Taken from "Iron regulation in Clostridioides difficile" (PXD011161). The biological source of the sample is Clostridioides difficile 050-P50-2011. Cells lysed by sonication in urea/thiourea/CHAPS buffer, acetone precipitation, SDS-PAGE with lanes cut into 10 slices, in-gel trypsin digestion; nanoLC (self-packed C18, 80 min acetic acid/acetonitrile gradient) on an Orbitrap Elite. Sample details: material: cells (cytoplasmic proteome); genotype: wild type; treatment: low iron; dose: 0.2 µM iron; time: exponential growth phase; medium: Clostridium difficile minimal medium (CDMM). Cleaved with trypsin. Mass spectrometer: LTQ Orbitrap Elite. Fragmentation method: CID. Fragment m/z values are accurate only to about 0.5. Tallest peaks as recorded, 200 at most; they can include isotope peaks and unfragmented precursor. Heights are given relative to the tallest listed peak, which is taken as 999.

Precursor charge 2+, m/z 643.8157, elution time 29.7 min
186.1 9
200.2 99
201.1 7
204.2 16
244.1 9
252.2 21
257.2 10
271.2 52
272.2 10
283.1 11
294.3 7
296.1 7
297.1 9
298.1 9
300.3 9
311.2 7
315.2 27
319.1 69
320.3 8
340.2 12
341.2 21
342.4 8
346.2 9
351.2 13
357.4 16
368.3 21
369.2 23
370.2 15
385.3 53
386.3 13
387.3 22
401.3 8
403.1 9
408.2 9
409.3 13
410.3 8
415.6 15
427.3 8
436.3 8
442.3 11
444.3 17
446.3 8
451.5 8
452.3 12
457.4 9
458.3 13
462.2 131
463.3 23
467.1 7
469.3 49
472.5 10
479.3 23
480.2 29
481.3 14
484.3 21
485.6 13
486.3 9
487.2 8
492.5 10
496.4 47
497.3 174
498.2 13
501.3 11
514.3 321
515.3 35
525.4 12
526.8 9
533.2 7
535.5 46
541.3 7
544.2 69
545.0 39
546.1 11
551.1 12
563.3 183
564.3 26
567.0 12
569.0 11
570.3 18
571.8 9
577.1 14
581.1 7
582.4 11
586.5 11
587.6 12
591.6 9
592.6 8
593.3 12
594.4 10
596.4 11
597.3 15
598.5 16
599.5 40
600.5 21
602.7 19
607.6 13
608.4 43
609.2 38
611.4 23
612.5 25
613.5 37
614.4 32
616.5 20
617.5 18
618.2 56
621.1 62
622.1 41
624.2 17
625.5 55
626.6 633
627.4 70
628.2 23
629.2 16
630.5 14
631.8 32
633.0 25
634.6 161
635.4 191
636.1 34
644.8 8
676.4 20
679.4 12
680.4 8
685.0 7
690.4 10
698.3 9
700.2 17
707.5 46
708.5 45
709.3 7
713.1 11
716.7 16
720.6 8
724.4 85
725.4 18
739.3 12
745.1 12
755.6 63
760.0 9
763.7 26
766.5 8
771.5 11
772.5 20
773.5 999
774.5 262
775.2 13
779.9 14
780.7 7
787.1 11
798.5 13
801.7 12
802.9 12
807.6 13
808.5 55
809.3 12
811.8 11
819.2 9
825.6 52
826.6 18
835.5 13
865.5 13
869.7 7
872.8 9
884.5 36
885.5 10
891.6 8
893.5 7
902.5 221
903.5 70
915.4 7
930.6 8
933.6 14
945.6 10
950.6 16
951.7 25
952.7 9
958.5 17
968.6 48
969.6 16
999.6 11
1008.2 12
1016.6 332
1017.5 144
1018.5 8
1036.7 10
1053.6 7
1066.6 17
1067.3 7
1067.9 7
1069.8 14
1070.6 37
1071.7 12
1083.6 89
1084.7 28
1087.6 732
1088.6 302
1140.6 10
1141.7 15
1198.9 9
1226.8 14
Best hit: AQANEPLTE[+14.0157]DGK, probability 0.90
Mods: methylation on E9; Formula: C53H87N15O22; Intensity explained: 60%; Backbone bonds with an ion: 10 of 11; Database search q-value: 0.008; Source protein: DNA-directed RNA polymerase subunit beta (rpoB, Q18CF1); Organism: Clostridioides difficile; Neutral mass: 1285.617 Da; Residues the ladder does not order: G11-K12
Fragment ions:
200.2,b2
271.2,b3
319.1,y3
368.3,b4-NH3
385.3,b4
386.3,b4+i
387.3,y7^2
462.2,y4
463.3,y4+i
496.4,b5-H2O
497.3,b5-NH3
498.2,b5-NH3+i
514.3,b5
515.3,b5+i
563.3,y5
564.3,y5+i
608.4,y11^2
611.4,b6
634.6,precursor-H2O^2
707.5,b7-NH3
724.4,b7
725.4,b7+i
773.5,y7
774.5,y7+i
808.5,b8-NH3
825.6,b8
826.6,b8+i
884.5,y8-H2O
885.5,y8-H2O+i
902.5,y8
903.5,y8+i
968.6,b9
969.6,b9+i
1016.6,y9
1017.5,y9+i
1070.6,y10-NH3
1071.7,y10-NH3+i
1083.6,b10
1084.7,b10+i
1087.6,y10
1088.6,y10+i